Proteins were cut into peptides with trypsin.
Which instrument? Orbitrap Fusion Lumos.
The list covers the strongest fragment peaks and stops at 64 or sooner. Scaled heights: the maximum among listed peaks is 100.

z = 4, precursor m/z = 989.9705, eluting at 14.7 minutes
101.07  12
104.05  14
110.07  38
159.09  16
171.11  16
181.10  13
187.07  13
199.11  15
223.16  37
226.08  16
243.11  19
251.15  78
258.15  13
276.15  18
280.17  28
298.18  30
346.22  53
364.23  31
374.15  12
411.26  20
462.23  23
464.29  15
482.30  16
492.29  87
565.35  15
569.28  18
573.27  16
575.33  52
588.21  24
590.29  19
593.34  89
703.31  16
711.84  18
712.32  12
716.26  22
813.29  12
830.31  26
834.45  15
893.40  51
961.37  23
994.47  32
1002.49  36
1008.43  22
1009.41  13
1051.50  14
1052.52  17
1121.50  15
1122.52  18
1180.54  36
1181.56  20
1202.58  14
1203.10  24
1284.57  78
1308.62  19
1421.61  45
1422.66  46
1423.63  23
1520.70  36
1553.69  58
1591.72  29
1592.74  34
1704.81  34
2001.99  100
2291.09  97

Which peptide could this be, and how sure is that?
HLIQTPSGC(+57.02)GEQNMIGMTPTVIAVHYLDSTDQWEK, probability 0.99

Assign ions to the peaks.
y(2) 276.15
y(3) 462.23
y(4) 590.29
y(7) 893.40
y(8) 1008.43
y(9) 1121.50
y(10) 1284.57
y(11) 1421.61
y(12) 1520.70
y(13) 1591.72
y(14) 1704.81
y(17) 2001.99
y(20) 2291.09
y(21)++ 1202.58
b(2) 251.15
b(3) 364.23
b(4) 492.29
b(5) 593.34
b(8) 834.45
b(9) 994.47
b(10) 1051.50
b(11) 1180.54
b(12) 1308.62
b(13) 1422.66
b(14) 1553.69
y(2)-H2O 258.15
y(4)-NH3 573.27
b(3)-H2O 346.22
b(5)-H2O 575.33
b(13)-NH3++ 703.31
a(2) 223.16
int(IG) 171.11
int(TP-H2O) 181.10
int(GE) 187.07
int(TP) 199.11
int(QN) 243.11
int(PTV-H2O) 280.17
int(PTV) 298.18
int(QNM) 374.15
int(PTVI) 411.26
int(PTVIA) 482.30
int(PSGC(+57.02)GE) 588.21
immonium Q 101.07
immonium M 104.05
immonium H 110.07
immonium W 159.09
y(13) iso1 1592.74